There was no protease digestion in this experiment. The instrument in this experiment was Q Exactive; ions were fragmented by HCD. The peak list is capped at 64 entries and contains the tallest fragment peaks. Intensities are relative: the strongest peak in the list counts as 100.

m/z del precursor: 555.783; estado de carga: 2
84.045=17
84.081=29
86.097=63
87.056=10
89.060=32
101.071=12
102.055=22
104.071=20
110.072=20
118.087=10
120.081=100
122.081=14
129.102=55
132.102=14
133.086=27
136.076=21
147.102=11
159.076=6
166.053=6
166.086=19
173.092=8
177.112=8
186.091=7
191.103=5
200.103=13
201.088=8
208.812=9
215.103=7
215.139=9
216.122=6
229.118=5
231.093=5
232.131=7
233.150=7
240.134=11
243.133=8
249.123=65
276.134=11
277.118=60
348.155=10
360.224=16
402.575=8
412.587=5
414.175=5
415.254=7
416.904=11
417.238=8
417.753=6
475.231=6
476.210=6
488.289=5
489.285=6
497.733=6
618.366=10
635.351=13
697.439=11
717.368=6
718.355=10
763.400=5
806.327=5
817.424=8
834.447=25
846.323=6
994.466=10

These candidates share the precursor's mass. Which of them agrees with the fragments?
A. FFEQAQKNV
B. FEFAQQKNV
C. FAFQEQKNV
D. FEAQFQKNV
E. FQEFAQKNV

Candidate D. b and y ions matched in the spectrum: 4 for A, 6 for B, 4 for C, 10 for D and 5 for E.

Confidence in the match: secure, 99%
Fragment assignments: {"E-H2O immonium": 84.045, "K-NH3 immonium": 84.081, "N immonium": 87.056, "Q immonium": 101.071, "E immonium": 102.055, "y1": 118.087, "F immonium": 120.081, "y2-NH3": 215.103, "y2": 232.131, "a2": 249.123, "b2": 277.118, "b3": 348.155, "y3": 360.224, "int(AQFQ)": 475.231, "b4": 476.210, "y4": 488.289, "y5": 635.351, "y6": 763.400, "y7-NH3": 817.424, "y7": 834.447}